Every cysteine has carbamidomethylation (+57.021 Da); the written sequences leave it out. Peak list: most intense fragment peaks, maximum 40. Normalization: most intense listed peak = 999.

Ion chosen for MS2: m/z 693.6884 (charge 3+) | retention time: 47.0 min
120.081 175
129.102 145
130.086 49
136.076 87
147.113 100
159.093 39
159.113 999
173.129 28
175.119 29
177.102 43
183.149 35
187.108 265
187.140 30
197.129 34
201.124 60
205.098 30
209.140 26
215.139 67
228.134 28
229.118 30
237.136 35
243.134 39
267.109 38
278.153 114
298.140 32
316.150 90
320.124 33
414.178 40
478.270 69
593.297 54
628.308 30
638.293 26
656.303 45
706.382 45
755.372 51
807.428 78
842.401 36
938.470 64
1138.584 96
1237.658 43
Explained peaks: 147.11 y1 +K, 278.15 y2 +M, 478.27 y4 +SI, 593.30 y5 +D, 706.38 y6 +L, 807.43 y7 +T, 938.47 y8 +M, 1138.58 y10 +SL, 1237.66 y11 +V, 187.11 b2 +SV, 316.15 b3 +E, 842.40 b7, 129.10 y1-H2O, 130.09 y1-NH3, 298.14 b3-H2O, 159.11 a2, 173.13 internal SL-CO, 197.13 internal TL-H2O, 201.12 internal SL, 209.14 internal HV-CO, 215.14 internal TL, 229.12 internal VE, 237.14 internal HV, 243.13 internal EL, 267.11 internal EH, 414.18 internal FEH, 120.08 F immonium
Leading candidate: SVELFEHVSLMTLDSIMK
Certainty: 0.99
Lower-ranked matches: none
Theoretical neutral mass: 2078.0428 Da; Precursor error: +0.3 ppm; Share of listed intensity explained: 85%; Bonds covered: 11 of 17; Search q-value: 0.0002; Neutral mass: 2078.043 Da

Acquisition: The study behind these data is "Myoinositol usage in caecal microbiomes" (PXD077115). The sample is from Gallus gallus. The sample: material: enrichment culture cell pellet from caecal digesta; treatment: 13C-labelled myo-inositol, 1 mM; dose: 1 mM; time: 8 hour incubation; medium: anaerobic minimal medium, 39 °C. The peptides come from proteins digested with trypsin. Fragmentation by HCD; spectra measured on Q Exactive HF.